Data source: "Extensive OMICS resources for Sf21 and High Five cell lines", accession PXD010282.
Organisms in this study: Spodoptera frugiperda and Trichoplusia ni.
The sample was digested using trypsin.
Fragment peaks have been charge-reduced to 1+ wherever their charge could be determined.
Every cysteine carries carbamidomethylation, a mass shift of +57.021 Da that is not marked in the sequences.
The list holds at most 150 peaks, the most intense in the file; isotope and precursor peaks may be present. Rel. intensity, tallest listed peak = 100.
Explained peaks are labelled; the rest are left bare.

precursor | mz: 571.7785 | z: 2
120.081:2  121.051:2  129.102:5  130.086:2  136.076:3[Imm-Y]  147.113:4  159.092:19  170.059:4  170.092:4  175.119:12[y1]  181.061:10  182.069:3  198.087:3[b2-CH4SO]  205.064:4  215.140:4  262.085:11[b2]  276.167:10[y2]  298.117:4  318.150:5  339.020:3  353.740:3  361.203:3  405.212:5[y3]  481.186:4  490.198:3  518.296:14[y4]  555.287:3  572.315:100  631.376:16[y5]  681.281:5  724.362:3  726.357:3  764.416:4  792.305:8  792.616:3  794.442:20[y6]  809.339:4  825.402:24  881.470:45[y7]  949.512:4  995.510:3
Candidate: NM[Oxidation]SYLLETR
Match probability: 0.99
Other candidates: none close
Modified residues: oxidation on M2; Intensity explained: 36%; Bond coverage: 7 of 8; Protein match: Uncharacterized protein LOC113505135 (LOC113505135, A0A7E5WSA1); Location: 346-354; Species: Trichoplusia ni